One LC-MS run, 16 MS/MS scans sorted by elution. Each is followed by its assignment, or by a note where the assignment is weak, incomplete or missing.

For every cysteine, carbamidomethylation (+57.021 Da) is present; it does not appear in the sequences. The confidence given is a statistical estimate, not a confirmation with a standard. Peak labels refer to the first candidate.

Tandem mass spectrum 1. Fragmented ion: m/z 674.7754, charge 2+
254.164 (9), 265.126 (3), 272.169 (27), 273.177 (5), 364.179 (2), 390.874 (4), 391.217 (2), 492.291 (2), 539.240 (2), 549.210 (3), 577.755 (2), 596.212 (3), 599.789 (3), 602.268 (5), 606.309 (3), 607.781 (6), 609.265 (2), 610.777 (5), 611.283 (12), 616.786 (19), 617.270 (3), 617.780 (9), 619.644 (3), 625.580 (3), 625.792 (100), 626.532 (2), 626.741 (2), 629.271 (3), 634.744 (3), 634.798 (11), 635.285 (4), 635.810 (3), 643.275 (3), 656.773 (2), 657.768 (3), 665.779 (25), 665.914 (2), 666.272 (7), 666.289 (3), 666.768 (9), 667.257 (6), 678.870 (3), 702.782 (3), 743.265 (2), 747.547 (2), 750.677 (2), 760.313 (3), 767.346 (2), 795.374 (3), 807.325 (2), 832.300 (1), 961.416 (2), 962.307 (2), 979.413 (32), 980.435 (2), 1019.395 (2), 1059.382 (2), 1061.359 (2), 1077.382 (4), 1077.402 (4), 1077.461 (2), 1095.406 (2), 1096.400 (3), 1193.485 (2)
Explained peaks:
272.169  y(2)
743.265  y(6)
1095.406  y(9)
254.164  b(2)
391.217  b(3)
606.309  b(5)
1077.402  b(9)
979.413  b(9)-H3PO4
1059.382  b(9)-H2O
625.792  p-H3PO4^2+
665.779  p-H2O^2+
666.272  p-NH3^2+
666.768  p-NH3^2+ M+1
Rank 1: RPHQSCGSS(ph)PR, moderate; or RPHQSCGS(ph)SPR, very low

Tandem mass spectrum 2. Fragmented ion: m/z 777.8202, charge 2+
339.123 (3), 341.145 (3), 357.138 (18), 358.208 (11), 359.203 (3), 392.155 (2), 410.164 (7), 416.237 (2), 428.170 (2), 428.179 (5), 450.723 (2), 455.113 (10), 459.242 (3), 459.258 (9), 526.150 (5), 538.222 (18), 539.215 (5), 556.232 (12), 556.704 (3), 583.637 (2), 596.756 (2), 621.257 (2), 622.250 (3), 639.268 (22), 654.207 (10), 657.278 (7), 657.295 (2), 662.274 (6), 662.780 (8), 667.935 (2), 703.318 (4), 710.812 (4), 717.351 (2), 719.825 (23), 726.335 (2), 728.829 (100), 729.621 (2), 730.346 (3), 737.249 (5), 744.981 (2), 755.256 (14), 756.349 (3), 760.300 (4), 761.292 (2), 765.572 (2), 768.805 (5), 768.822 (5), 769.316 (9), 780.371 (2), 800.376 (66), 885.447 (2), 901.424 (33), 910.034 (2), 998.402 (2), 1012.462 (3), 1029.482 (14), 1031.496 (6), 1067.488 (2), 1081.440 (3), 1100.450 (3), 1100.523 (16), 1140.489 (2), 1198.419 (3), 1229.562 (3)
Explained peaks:
358.208  y(3)
459.258  y(4)
703.318  y(6)
800.376  y(7)
901.424  y(8)
1029.482  y(9)
1100.523  y(10)
1229.562  y(11)
455.113  b(4)
526.150  b(5)
654.207  b(6)
755.256  b(7)
1012.462  y(9)-NH3
357.138  b(4)-H3PO4
428.179  b(5)-H3PO4
556.232  b(6)-H3PO4
657.278  b(7)-H3PO4
737.249  b(7)-H2O
998.402  b(10)-H3PO4
728.829  p-H3PO4^2+
768.822  p-H2O^2+
769.316  p-NH3^2+
Rank 1: SS(ph)AEAQTPEDTPNK, low; or S(ph)SAEAQTPEDTPNK, low

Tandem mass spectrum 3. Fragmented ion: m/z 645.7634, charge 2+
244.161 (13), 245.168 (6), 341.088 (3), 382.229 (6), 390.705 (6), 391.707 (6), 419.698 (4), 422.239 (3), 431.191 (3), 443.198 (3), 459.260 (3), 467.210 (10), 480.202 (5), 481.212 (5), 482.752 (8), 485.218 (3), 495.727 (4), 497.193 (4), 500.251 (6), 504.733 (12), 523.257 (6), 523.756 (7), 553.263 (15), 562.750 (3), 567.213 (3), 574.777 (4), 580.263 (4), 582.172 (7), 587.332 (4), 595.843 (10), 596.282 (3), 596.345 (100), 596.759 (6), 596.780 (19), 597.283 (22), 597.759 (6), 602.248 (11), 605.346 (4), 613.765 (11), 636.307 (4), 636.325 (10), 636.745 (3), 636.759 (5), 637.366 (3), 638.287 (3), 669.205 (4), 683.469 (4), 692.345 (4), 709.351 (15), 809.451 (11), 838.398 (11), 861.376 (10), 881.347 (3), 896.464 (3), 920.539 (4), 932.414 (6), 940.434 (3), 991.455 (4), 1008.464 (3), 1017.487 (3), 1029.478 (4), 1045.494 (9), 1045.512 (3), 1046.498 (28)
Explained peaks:
709.351  y(6)
838.398  y(7)
419.698  y(7)^2+
602.248  y(10)^2+
582.172  b(5)
669.205  b(6)
1008.464  y(9)-H3PO4
504.733  y(9)-H3PO4^2+
553.263  y(10)-H3PO4^2+
596.780  p-H3PO4^2+
613.765  p-CH4SO^2+
636.759  p-H2O^2+
597.283  p-H3PO4^2+ M+1
Rank 1: SPS(ph)TESQLM(ox)SK, moderate; or SPST(ph)ESQLM(ox)SK, very low

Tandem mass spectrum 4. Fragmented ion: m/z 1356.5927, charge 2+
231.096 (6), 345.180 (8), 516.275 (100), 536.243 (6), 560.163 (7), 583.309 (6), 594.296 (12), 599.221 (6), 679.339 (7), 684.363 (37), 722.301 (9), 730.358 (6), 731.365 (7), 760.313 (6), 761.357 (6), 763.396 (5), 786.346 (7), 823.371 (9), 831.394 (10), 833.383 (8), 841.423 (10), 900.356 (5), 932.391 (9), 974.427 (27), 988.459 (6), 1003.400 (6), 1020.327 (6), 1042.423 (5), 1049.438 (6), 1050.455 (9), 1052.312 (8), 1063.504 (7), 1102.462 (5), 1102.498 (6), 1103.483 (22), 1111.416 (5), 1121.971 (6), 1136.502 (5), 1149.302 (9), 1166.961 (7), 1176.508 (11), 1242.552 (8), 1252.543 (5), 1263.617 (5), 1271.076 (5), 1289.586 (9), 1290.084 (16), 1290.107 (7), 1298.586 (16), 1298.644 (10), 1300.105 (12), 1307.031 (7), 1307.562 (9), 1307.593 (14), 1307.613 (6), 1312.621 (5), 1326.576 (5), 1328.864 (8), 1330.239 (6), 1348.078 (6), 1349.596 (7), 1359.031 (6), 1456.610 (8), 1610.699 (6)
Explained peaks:
516.275  y(5)
684.363  y(7)
1610.699  y(16)
231.096  b(2)
730.358  b(6)
974.427  b(8)
1307.562  y(13)-H2O
583.309  b(5)-H2O
1307.613  p-H3PO4^2+
1348.078  p-NH3^2+
Rank 1: TEIKEEEDQPSTSATQSS(ph)PAPGQSK, moderate; or TEIKEEEDQPSTS(ph)ATQSSPAPGQSK, very low; or TEIKEEEDQPSTSATQS(ph)SPAPGQSK, very low

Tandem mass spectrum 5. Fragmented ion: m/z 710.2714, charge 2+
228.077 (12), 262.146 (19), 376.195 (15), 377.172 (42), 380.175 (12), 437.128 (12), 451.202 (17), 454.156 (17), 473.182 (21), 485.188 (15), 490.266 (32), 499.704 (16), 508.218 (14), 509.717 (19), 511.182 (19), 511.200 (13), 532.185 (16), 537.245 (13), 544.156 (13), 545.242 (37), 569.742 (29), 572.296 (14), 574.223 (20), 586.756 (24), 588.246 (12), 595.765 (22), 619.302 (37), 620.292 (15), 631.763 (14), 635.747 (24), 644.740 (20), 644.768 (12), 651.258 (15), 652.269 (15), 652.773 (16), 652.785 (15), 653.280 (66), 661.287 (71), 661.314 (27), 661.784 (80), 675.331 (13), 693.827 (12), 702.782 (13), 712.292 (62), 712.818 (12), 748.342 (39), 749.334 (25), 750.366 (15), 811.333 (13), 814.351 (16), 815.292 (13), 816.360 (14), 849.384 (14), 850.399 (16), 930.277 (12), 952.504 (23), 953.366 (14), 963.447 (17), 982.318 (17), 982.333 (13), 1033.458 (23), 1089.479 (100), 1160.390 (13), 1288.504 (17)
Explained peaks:
262.146  y(2)
377.172  y(3)
490.266  y(4)
619.302  y(5)
748.342  y(6)
849.384  y(7)
963.447  y(8)
1288.504  y(11)
644.768  y(11)^2+
930.277  b(8)
1089.479  y(10)-H3PO4
545.242  y(10)-H3PO4^2+
595.765  y(11)-H3PO4^2+
635.747  y(11)-H2O^2+
473.182  b(5)-H3PO4
574.223  b(6)-H3PO4
661.287  p-H3PO4^2+
661.784  p-H3PO4^2+ M+1
Rank 1: MTGS(ph)NTEEIDSR, very high
Order not fixed by the main ion series: T2-S4, S11-R12

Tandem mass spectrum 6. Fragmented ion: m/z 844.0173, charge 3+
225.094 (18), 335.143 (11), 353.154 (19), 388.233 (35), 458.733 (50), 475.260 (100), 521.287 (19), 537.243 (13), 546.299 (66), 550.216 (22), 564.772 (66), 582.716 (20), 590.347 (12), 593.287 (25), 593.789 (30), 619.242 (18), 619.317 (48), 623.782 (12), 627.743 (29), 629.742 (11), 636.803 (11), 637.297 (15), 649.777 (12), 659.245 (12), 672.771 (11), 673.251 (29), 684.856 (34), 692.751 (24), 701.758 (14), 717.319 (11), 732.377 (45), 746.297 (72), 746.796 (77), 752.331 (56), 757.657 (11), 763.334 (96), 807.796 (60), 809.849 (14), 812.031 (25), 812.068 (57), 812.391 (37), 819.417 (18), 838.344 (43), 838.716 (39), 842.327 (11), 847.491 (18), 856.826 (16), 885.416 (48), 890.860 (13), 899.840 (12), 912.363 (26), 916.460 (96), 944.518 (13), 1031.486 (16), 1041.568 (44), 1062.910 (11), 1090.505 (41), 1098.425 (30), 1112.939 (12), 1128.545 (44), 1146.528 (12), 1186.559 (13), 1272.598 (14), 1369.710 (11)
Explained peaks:
388.233  y(3)
475.260  y(4)
546.299  y(5)
732.377  y(6)
819.417  y(7)
916.460  y(8)
458.733  y(8)^2+
1031.486  y(9)
1128.545  y(10)
564.772  y(10)^2+
593.287  y(11)^2+
1272.598  y(12)
636.803  y(12)^2+
809.849  y(15)^2+
752.331  b(6)
912.363  b(7)
1098.425  b(9)
629.742  b(10)^2+
673.251  b(11)^2+
701.758  b(12)^2+
807.796  b(14)^2+
899.840  b(16)^2+
885.416  b(8)-H3PO4
692.751  b(12)-H2O^2+
1062.910  b(19)-H2O^2+
1112.939  b(20)-NH3^2+
838.344  p-NH3^3+
593.789  y(11)^2+ M+1
Rank 1: LRSS(ph)EVCADCSGPDPSWASVNR, low; or LRS(ph)SEVCADCSGPDPSWASVNR, low

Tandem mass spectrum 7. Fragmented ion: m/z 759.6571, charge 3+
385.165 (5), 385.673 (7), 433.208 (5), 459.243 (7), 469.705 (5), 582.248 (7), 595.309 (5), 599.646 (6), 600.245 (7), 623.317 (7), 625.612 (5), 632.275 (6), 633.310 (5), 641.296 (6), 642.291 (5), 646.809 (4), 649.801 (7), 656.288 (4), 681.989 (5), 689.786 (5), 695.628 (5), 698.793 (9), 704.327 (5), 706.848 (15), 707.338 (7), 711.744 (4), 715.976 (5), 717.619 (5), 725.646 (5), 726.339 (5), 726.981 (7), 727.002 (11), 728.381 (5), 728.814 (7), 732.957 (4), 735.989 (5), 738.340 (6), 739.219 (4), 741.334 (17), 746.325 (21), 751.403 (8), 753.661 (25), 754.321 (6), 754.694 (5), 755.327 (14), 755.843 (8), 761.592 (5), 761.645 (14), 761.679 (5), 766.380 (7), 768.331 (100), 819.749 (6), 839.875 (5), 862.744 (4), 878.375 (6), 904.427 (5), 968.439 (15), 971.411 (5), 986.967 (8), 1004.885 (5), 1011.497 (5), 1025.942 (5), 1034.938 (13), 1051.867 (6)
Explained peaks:
600.245  y(4)
768.331  y(6)
968.439  y(8)
1034.938  y(17)^2+
735.989  y(18)^3+
623.317  b(6)
751.403  b(7)
698.793  b(12)^2+
755.327  b(13)^2+
704.327  y(6)-CH4SO
1025.942  y(17)-H2O^2+
649.801  b(12)-H3PO4^2+
689.786  b(12)-H2O^2+
746.325  b(13)-H2O^2+
727.002  p-H3PO4^3+
753.661  p-H2O^3+
Rank 1: AHESVVKS(ph)EDFSLPAYM(ox)DR, high
Order not fixed by the main ion series: E3-V6, S8-F11, P14-A15, Y16-R19

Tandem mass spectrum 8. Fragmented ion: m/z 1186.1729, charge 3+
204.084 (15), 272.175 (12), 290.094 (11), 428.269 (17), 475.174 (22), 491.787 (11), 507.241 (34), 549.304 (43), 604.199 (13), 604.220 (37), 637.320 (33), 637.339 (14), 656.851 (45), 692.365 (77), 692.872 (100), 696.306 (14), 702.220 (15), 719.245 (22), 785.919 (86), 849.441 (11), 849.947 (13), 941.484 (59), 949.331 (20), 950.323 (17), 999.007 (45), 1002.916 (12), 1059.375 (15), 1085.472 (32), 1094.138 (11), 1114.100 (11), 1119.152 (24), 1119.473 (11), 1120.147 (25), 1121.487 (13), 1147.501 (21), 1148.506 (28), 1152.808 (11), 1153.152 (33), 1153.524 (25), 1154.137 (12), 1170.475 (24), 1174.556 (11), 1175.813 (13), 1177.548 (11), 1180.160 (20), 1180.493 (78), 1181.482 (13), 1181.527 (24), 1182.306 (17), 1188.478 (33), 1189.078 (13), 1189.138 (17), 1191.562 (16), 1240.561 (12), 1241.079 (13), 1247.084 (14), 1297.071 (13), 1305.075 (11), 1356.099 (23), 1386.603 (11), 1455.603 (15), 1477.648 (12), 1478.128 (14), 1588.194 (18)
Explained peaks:
272.175  y(2)
428.269  y(3)
491.787  y(8)^2+
549.304  y(9)^2+
656.851  y(11)^2+
692.365  y(12)^2+
849.441  y(15)^2+
941.484  y(17)^2+
999.007  y(18)^2+
1240.561  y(22)^2+
290.094  b(3)
475.174  b(5)
604.220  b(6)
719.245  b(7)
949.331  b(9)
1191.562  y(22)-H3PO4^2+
702.220  b(7)-NH3
1059.375  b(10)-H2O
1153.524  p-H3PO4^3+
1180.160  p-H2O^3+
1180.493  p-NH3^3+
692.872  y(12)^2+ M+1
849.947  y(15)^2+ M+1
Rank 1: DSSGQEDETQSS(ph)NDDPSQSVASQDAQEIIRPR, low; or DSSGQEDETQS(ph)SNDDPSQSVASQDAQEIIRPR, low

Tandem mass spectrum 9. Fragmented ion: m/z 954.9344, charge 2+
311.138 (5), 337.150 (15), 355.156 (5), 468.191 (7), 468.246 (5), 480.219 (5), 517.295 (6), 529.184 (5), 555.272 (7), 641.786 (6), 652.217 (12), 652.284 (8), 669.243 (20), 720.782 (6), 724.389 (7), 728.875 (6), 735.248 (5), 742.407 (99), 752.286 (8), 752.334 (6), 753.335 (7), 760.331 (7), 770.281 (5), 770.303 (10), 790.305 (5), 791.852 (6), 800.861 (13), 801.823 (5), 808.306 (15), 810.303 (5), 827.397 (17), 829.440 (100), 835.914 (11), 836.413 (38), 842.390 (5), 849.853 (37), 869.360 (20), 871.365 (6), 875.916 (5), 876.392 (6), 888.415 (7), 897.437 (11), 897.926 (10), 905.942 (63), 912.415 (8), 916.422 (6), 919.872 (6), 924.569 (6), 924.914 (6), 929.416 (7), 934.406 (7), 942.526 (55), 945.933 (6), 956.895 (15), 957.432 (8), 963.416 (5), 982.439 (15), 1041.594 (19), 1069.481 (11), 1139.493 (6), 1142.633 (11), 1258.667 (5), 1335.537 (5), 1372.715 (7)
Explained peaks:
517.295  y(4)
742.407  y(6)
829.440  y(7)
942.526  y(8)
1041.594  y(9)
1142.633  y(10)
835.914  y(15)^2+
724.389  y(6)-H2O
827.397  y(15)-NH3^2+
669.243  b(7)-H3PO4
770.303  b(8)-H3PO4
869.360  b(9)-H3PO4
982.439  b(10)-H3PO4
1069.481  b(11)-H3PO4
905.942  p-H3PO4^2+
945.933  p-H2O^2+
468.246  int(PQEL)
529.184  int(PNSDD)
Rank 1: AS(ph)PNSDDTVLSPQELQK, high; or ASPNS(ph)DDTVLSPQELQK, very low
Order not fixed by the main ion series: A1-S2, P3-D7, P12-Q13, E14-K17

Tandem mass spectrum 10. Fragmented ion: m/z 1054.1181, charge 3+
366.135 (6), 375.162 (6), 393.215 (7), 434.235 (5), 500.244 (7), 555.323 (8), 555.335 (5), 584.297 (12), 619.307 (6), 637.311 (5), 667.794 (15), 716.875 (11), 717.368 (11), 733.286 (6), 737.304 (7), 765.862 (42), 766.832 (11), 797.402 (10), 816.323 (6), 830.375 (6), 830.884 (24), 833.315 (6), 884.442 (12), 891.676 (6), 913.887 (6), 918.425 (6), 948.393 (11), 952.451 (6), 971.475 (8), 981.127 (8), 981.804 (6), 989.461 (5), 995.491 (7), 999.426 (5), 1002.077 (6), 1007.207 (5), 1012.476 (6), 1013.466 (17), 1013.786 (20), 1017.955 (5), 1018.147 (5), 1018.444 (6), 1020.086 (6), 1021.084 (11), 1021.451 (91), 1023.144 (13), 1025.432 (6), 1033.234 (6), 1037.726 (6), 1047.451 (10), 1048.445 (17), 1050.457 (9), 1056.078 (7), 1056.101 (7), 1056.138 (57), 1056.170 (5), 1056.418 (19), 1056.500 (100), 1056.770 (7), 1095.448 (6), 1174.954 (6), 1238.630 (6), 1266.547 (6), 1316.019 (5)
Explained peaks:
500.244  y(4)
797.402  y(7)
884.442  y(8)
971.475  y(9)
584.297  y(11)^2+
667.794  y(12)^2+
765.862  y(14)^2+
830.375  y(15)^2+
913.887  b(17)^2+
1095.448  b(20)^2+
716.875  y(14)-H3PO4^2+
1012.476  y(19)-H2O^2+
1056.500  y(20)-NH3^2+
766.832  b(15)-H3PO4^2+
948.393  b(18)-H3PO4^2+
1021.451  p-H3PO4^3+
1048.445  p-NH3^3+
Rank 1: S(ph)LGYHGSSYSPEGVEPVS(ph)PVSSPSLTHDK, low; or SLGYHGSSYS(ph)PEGVEPVS(ph)PVSSPSLTHDK, very low; or SLGYHGS(ph)SYSPEGVEPVS(ph)PVSSPSLTHDK, very low; or SLGYHGSS(ph)YSPEGVEPVS(ph)PVSSPSLTHDK, very low

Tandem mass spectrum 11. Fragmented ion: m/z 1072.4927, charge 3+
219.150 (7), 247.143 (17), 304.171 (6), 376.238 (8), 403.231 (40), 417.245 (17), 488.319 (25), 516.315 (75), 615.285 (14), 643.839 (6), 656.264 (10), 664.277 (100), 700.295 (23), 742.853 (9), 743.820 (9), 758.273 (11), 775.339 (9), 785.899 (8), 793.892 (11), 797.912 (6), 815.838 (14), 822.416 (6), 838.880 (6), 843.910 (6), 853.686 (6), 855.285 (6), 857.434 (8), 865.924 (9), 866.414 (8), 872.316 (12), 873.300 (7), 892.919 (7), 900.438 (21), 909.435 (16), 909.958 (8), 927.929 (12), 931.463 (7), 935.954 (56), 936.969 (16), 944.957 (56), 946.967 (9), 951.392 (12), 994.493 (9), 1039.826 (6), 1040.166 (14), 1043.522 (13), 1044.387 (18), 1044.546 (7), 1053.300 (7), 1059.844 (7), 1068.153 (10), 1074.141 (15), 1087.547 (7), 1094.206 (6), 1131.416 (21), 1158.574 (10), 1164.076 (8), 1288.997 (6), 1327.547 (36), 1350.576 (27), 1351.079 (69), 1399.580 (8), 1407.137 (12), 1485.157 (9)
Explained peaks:
758.273  y(6)
872.316  y(7)
1044.387  y(9)
1131.416  y(10)
1327.547  y(12)
664.277  y(12)^2+
951.392  y(19)^2+
1350.576  y(26)^2+
1485.157  y(29)^2+
247.143  b(2)
403.231  b(4)
516.315  b(5)
793.892  b(15)^2+
822.416  b(16)^2+
865.924  b(17)^2+
909.435  b(18)^2+
944.957  b(19)^2+
855.285  y(7)-NH3
615.285  y(12)-H3PO4^2+
900.438  b(18)-H2O^2+
935.954  b(19)-H2O^2+
1164.076  b(24)-NH3^2+
219.150  a(2)
488.319  a(5)
1039.826  p-H3PO4^3+
1040.166  p-H3PO4^3+ M+1
1351.079  y(26)^2+ M+1
Rank 1: FVGVIPQYHSSVNSAGSSAPVSTANS(ph)TEDAR, low; or FVGVIPQYHSSVNSAGSSAPVSTANST(ph)EDAR, very low

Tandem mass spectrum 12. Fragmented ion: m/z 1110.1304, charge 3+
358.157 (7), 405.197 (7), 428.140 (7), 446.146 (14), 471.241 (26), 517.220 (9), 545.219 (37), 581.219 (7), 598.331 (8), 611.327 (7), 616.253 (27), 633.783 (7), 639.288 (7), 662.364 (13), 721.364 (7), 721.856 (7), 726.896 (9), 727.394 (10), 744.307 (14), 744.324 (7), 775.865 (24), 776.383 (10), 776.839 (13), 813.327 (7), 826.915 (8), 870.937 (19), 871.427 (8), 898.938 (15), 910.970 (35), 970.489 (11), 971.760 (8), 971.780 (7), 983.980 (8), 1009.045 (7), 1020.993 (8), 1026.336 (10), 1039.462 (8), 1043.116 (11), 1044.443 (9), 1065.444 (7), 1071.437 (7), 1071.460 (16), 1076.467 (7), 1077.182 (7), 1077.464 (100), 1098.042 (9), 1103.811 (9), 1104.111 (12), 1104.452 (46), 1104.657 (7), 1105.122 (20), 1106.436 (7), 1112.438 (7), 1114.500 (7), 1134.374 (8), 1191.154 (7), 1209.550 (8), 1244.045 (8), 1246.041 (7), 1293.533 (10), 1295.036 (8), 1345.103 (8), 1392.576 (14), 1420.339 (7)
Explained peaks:
405.197  y(3)
598.331  y(10)^2+
662.364  y(11)^2+
726.896  y(12)^2+
826.915  y(14)^2+
910.970  y(16)^2+
1209.550  y(21)^2+
1392.576  y(24)^2+
446.146  b(4)
545.219  b(5)
616.253  b(6)
744.324  b(7)
1026.336  b(9)
1114.500  y(19)-H2O^2+
1244.045  y(22)-H3PO4^2+
428.140  b(4)-H2O
813.327  b(8)-H3PO4
517.220  a(5)
1077.464  p-H3PO4^3+
1104.111  p-H2O^3+
1104.452  p-NH3^3+
727.394  y(12)^2+ M+1
Rank 1: DSDQVAQS(ph)DGEES(ph)PAAEEQLLGEHIKEEK, high
Order not fixed by the main ion series: D1-Q4, G10-S13, P14-A15, A16-E17, L20-K26, E27-K29

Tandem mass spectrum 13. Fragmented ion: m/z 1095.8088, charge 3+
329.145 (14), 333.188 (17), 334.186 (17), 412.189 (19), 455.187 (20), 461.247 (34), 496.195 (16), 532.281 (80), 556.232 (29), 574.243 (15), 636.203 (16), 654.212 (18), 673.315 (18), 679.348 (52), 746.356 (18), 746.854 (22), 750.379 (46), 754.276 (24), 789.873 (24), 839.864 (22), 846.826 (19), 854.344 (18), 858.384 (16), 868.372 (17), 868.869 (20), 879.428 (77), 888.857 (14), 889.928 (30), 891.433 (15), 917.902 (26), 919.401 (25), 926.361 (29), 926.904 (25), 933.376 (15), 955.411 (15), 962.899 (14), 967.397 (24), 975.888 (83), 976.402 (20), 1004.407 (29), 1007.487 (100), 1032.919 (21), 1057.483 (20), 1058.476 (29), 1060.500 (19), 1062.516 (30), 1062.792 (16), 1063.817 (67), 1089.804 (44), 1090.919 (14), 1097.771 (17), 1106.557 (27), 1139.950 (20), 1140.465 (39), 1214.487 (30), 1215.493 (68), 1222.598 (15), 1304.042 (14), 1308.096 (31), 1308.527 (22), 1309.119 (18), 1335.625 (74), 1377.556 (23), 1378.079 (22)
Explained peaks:
333.188  y(3)
461.247  y(4)
532.281  y(5)
679.348  y(6)
750.379  y(7)
879.428  y(8)
1007.487  y(9)
1106.557  y(10)
1335.625  y(13)
746.356  y(15)^2+
789.873  y(16)^2+
889.928  y(18)^2+
754.276  b(14)^2+
854.344  b(16)^2+
926.361  b(18)^2+
975.888  b(19)^2+
1004.407  b(20)^2+
1032.919  b(21)^2+
1139.950  b(23)^2+
1304.042  b(26)^2+
1377.556  b(27)^2+
329.145  b(4)-H2O
574.243  b(7)-H3PO4
654.212  b(7)-H2O
888.857  b(17)-H2O^2+
926.904  b(19)-H3PO4^2+
967.397  b(19)-NH3^2+
955.411  b(20)-H3PO4^2+
1089.804  p-H2O^3+
496.195  int(PTHC)
746.854  y(15)^2+ M+1
Rank 1: STSAGST(ph)PTHCPQDSLSGVGGDVQEAFAQGTR, very low; or STS(ph)AGSTPTHCPQDSLSGVGGDVQEAFAQGTR, very low; or STSAGS(ph)TPTHCPQDSLSGVGGDVQEAFAQGTR, very low; or S(ph)TSAGSTPTHCPQDSLSGVGGDVQEAFAQGTR, very low

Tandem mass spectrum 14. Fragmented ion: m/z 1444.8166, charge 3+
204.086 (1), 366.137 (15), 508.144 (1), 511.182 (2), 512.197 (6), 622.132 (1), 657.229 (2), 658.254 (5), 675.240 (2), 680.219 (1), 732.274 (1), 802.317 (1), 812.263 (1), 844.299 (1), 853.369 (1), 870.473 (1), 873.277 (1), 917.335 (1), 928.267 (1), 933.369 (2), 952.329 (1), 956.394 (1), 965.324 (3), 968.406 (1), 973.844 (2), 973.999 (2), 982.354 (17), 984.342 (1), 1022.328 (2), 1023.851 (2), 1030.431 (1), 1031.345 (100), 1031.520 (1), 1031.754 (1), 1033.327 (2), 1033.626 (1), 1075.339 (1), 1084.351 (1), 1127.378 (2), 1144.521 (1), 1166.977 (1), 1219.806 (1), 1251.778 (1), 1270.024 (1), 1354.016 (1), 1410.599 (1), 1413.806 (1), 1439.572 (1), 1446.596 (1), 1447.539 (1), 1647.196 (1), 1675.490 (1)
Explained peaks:
965.324  y(7)-H2O
Rank 1: S(ph)YGMYEDYENEQYGEYEGDEEEDMGKEDYDDFT(ph)K, very low; or SYGMYEDYENEQYGEYEGDEEEDMGKEDY(ph)DDFT(ph)K, very low

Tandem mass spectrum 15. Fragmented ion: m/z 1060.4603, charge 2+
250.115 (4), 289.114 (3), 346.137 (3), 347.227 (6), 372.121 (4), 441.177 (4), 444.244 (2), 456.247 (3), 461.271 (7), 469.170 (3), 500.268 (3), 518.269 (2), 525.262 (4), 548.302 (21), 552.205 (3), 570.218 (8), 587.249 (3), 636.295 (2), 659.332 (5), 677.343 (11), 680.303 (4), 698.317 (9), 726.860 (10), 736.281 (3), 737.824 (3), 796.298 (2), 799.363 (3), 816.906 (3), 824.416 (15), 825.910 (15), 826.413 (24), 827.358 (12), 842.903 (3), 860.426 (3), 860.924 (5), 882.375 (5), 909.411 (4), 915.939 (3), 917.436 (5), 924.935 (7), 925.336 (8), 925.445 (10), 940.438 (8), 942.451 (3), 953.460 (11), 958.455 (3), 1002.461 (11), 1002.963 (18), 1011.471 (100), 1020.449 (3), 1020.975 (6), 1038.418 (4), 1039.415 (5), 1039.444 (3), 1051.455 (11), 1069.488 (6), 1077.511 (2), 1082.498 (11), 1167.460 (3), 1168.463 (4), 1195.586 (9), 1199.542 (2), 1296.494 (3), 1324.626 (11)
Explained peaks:
347.227  y(3)
461.271  y(4)
548.302  y(5)
677.343  y(6)
824.416  y(7)
953.460  y(8)
1082.498  y(9)
1195.586  y(10)
1324.626  y(11)
726.860  y(12)^2+
825.910  y(14)^2+
909.411  y(15)^2+
796.298  b(6)
925.336  b(7)
1038.418  b(8)
1167.460  b(9)
1296.494  b(10)
444.244  y(4)-NH3
659.332  y(6)-H2O
816.906  y(14)-H2O^2+
860.426  y(15)-H3PO4^2+
924.935  y(16)-H3PO4^2+
372.121  b(3)-H3PO4
469.170  b(4)-H3PO4
570.218  b(5)-H3PO4
698.317  b(6)-H3PO4
827.358  b(7)-H3PO4
940.438  b(8)-H3PO4
1069.488  b(9)-H3PO4
737.824  b(12)-H3PO4^2+
1011.471  p-H3PO4^2+
1051.455  p-H2O^2+
289.114  int(SNS)
456.247  int(PTKE)
500.268  int(KEIE)
826.413  y(14)^2+ M+1
860.924  y(15)-H3PO4^2+ M+1
925.445  y(16)-H3PO4^2+ M+1
1039.415  b(8) M+1
1168.463  b(9) M+1
Rank 1: (ac)-MES(ph)PTKEIEEFESNSLK, high
Order not fixed by the main ion series: M1-E2, P4-T5, S15-K17

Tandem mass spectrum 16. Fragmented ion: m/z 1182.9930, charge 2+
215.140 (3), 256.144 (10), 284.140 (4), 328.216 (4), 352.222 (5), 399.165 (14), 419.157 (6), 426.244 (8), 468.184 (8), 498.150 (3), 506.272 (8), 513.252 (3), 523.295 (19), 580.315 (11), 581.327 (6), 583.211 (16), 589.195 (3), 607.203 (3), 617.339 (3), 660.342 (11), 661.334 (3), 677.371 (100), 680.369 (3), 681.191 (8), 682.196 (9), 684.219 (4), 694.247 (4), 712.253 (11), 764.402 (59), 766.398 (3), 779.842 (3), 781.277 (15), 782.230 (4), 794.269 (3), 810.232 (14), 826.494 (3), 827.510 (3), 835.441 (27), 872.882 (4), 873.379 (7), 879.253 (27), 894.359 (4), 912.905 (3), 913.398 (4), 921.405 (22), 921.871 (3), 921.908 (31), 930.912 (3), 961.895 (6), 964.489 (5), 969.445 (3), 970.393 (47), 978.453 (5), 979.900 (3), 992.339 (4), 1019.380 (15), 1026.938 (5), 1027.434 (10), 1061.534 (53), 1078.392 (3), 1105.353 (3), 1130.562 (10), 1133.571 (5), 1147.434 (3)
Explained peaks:
426.244  y(4)
523.295  y(5)
580.315  y(6)
677.371  y(7)
764.402  y(8)
835.441  y(9)
964.489  y(10)
1061.534  y(11)
1019.380  y(18)^2+
215.140  b(2)
506.272  y(5)-NH3
660.342  y(7)-NH3
1130.562  y(12)-H3PO4
921.871  y(17)-H3PO4^2+
970.393  y(18)-H3PO4^2+
1026.938  y(19)-H3PO4^2+
256.144  int(PW-CO)
284.140  int(PW)
399.165  int(PWD)
681.191  int(PWDS(ph)D)
810.232  int(PWDS(ph)DE)
1027.434  y(19)-H3PO4^2+ M+1
Rank 1: TLLPWDS(ph)DES(ph)PEASPGPPGPR, very high
Order not fixed by the main ion series: T1-L2, P4-S10, P18-R21

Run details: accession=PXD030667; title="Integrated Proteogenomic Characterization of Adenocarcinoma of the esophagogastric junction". Taxon: Homo sapiens. Cleavage enzyme: trypsin. Instrument | autoflex.